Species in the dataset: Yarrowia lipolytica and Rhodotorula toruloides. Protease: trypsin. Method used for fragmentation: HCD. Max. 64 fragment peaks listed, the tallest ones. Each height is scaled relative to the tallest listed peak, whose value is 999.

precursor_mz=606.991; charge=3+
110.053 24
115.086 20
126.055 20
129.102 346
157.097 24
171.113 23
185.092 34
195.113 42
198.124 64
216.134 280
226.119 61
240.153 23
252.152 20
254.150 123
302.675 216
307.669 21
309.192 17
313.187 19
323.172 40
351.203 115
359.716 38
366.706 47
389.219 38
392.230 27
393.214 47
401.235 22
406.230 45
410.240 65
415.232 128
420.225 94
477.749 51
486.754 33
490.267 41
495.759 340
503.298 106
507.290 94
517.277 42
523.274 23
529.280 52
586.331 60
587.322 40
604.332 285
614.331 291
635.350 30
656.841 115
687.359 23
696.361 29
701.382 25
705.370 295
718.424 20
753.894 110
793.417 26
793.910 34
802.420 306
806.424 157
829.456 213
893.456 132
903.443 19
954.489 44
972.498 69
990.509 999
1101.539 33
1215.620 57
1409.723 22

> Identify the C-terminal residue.
Lysine (K).

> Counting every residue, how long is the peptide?
18 amino acid residues.

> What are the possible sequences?
SKPPPPPQPSTTPTTSAK
Probability: 99%

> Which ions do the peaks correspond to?
y1-18 = 129.102 | b3(2+) = 157.097 | int(PS) = 185.092 | int(PP) = 195.113 | b2-18 = 198.124 | b2 = 216.134 | int(PQ) = 226.119 | b5(2+) = 254.150 | b6(2+) = 302.675 | b3 = 313.187 | int(PPQ) = 323.172 | b7(2+) = 351.203 | int(PPPP) = 389.219 | b4-18 = 392.230 | b4-17 = 393.214 | y4 = 406.230 | b4 = 410.240 | b8(2+) = 415.232 | int(PPPQ) = 420.225 | y10-18(2+) = 486.754 | b5-17 = 490.267 | y10(2+) = 495.759 | b5 = 507.290 | int(PPPPQ) = 517.277 | b6-18 = 586.331 | b6-17 = 587.322 | y6 = 604.332 | int(PPPPPQ) = 614.331 | b13(2+) = 656.841 | y7-18 = 687.359 | y14-18(2+) = 696.361 | y7 = 705.370 | y15(2+) = 753.894 | y16-18(2+) = 793.417 | y16-17(2+) = 793.910 | y16(2+) = 802.420 | y8 = 806.424 | b8 = 829.456 | y9 = 893.456 | y10-18 = 972.498 | y10 = 990.509 | y11-17 = 1101.539 | y14 = 1409.723

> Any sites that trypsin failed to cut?
None present.

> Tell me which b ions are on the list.
b2, b3, b4, b5, b6, b7, b8 and b13.

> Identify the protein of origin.
BY PROTMAP: gi|647400449|emb|CDR45917.1| RHTO0S11e06326g1_1 [Rhodosporidium toruloides] (FGENESH: predicted gene_16.87, A0A0K3CRS2, Rhodotorula toruloides), residues 275 to 292.